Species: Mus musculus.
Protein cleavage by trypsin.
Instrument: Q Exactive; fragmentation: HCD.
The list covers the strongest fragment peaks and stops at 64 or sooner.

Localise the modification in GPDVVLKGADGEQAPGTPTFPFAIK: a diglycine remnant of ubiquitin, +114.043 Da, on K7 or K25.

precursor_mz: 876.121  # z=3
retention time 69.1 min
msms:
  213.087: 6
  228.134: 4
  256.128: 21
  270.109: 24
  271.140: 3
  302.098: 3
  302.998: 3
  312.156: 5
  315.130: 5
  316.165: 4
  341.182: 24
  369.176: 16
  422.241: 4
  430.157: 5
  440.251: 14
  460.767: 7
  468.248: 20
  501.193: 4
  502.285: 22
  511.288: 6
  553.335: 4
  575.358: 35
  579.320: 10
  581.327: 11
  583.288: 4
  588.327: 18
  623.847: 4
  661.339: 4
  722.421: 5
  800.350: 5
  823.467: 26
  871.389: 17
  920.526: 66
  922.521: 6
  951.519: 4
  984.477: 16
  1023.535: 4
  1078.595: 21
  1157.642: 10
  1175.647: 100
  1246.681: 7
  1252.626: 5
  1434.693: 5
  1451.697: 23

So it is K7: GPDVVLK(gg)GADGEQAPGTPTFPFAIK. Modification at K7 explains y5 at 575.358, y8 at 920.526 and y11 at 1175.647; modification at K25 does not.

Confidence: 0.99
Fragment matches: 575.358 is y5 | 722.421 is y6 | 920.526 is y8 | 460.767 is y8++ | 511.288 is y9++ | 1078.595 is y10 | 1175.647 is y11 | 588.327 is y11++ | 1246.681 is y12 | 623.847 is y12++ | 270.109 is b3 | 369.176 is b4 | 468.248 is b5 | 581.327 is b6 | 823.467 is b7 | 951.519 is b9 | 1252.626 is b12 | 1451.697 is b14 | 502.285 is y9-H2O++ | 1157.642 is y11-H2O | 579.320 is y11-H2O++ | 1434.693 is b14-NH3 | 341.182 is a4 | 440.251 is a5 | 553.335 is a6 | 213.087 is int(PD) | 256.128 is int(PGT) | 302.098 is int(DGE) | 312.156 is int(PDV) | 315.130 is int(GEQ) | 316.165 is int(PFA) | 430.157 is int(DGEQ) | 661.339 is int(PTFPFA)